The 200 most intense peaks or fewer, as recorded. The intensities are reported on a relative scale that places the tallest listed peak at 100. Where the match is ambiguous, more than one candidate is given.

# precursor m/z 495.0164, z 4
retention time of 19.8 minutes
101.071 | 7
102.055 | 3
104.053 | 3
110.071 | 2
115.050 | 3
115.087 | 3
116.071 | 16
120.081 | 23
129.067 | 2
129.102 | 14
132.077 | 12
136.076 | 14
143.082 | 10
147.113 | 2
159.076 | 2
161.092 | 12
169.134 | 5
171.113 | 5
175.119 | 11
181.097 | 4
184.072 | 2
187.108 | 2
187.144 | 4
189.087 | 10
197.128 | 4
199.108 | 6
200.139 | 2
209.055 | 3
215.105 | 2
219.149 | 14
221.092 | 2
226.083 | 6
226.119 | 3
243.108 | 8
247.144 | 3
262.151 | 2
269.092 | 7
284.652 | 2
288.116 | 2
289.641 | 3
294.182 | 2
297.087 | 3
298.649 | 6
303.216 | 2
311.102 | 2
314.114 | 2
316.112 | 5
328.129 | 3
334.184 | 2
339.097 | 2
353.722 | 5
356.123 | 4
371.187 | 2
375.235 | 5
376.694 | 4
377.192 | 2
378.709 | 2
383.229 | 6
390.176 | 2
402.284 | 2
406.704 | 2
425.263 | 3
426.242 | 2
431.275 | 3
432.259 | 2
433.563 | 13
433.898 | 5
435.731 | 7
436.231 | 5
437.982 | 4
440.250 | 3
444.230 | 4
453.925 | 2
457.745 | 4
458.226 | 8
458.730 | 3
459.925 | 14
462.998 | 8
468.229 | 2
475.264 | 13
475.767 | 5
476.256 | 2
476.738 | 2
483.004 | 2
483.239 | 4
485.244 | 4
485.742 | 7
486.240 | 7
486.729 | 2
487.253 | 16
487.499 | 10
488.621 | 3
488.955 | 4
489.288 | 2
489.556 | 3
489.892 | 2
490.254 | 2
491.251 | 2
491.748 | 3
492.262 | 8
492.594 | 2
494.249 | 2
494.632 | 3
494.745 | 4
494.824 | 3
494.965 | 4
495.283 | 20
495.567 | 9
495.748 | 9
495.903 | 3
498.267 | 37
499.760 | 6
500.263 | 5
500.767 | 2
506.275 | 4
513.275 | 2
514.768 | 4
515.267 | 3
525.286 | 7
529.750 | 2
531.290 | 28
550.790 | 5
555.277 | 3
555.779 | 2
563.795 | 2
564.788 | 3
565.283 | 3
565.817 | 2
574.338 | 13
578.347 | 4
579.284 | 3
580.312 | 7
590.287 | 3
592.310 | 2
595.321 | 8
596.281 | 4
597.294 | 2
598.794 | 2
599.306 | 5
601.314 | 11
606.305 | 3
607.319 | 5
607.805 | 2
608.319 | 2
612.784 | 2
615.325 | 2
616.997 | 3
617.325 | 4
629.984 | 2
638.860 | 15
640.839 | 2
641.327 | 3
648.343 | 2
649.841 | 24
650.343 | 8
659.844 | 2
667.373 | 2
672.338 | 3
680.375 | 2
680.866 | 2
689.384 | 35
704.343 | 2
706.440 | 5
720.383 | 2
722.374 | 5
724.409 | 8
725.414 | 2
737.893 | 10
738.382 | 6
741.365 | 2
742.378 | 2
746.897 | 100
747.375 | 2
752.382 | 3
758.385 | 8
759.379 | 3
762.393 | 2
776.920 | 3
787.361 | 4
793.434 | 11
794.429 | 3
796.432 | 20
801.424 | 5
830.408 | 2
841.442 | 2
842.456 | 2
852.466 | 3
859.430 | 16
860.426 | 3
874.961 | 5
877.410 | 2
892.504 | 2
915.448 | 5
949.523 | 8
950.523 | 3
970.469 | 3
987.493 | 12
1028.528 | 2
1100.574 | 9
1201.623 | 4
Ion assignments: 175.119 [y1] | 425.263 [y3] | 724.409 [y6] | 852.466 [y7] | 949.523 [y8] | 475.264 [y8^2] | 468.229 [b4] | 298.649 [b5^2] | 752.382 [b7] | 376.694 [b7^2] | 915.448 [b8] | 458.226 [b8^2] | 1028.528 [b9] | 514.768 [b9^2] | 578.347 [y5-NH3] | 746.897 [y13-NH3^2] | 289.641 [b5-H2O^2] | 101.071 [imm(Q)] | 102.055 [imm(E)] | 110.071 [imm(H)] | 136.076 [imm(Y)] | 377.192 [b7^2 isotope] | 458.730 [b8^2 isotope] | 475.767 [y8^2 isotope] | 515.267 [b9^2 isotope] | 725.414 [y6 isotope] | 950.523 [y8 isotope]
Possible peptides:
1. SRHSQVGYLPQEGIHIR	99%
PTMs: none | Theoretical neutral mass: 1976.0340 Da | Mass error: +1.2 ppm | Share of listed intensity explained: 20% | Protein's organism: Akkermansia muciniphila | Neutral mass: 1976.036 Da

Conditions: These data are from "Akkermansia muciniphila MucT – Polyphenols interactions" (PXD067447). The sample comes from Akkermansia muciniphila ATCC BAA-835. Sample conditions: strain: MucT (ATCC BAA-835); material: cells; medium: basal medium; treatment: vehicle control; time: 12 h. The proteins were cleaved with trypsin. How were the spectra acquired? On Orbitrap Exploris 480, using HCD.